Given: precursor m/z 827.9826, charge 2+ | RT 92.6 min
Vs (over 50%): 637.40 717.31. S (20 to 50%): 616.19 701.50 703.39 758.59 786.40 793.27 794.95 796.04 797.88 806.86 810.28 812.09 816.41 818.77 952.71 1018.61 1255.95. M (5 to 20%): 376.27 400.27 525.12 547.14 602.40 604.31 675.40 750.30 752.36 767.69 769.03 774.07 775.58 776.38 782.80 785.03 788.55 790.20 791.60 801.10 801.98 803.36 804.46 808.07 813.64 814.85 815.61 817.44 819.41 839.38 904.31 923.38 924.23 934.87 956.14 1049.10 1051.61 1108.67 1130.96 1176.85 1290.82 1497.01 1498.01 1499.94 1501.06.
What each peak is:
y3	637.40
b7	1018.61
b4	703.39
b5	816.41
y8	1108.67
b1	400.27
y1	376.27
y4	752.36
b5 isotope	817.44
y5	839.38
b3	604.31
a4	675.40
y7	1051.61
a5	788.55
Proposed peptide: [+229.1629]-K[+42.0106]FGVLSDNFK[+229.1629]
How sure: very strong, 99%
Competing matches: n/a
Modified residues: a TMT 6/10/11-plex tag on the N-terminus, acetylation on K1 and a TMT 6/10/11-plex tag on K10
Molecular formula: C72[13C]8H125N15[15N]2O20
Theoretical neutral mass: 1653.9496 Da
Intensity explained: 22%
Bond coverage: 8 of 9
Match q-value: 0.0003
Source protein: Amidophosphoribosyltransferase (PPAT, Q06203)
Location: 372-381

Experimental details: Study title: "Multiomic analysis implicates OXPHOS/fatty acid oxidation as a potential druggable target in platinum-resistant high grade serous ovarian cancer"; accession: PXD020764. Species of origin: Homo sapiens. Conditions of this sample: material: cells; health: high grade serous ovarian cancer; extract: acetyl-lysine peptide enrichment (acetylome); multiplexed conditions: cell line pairs (platinum-sensitive and resistant), carboplatin 8 h, 24 h or vehicle, plus bridge channel. The protease here was trypsin. The measurements used Orbitrap Fusion as the mass spectrometer and CID for fragmentation. Fragment tolerance: 0.5 m/z.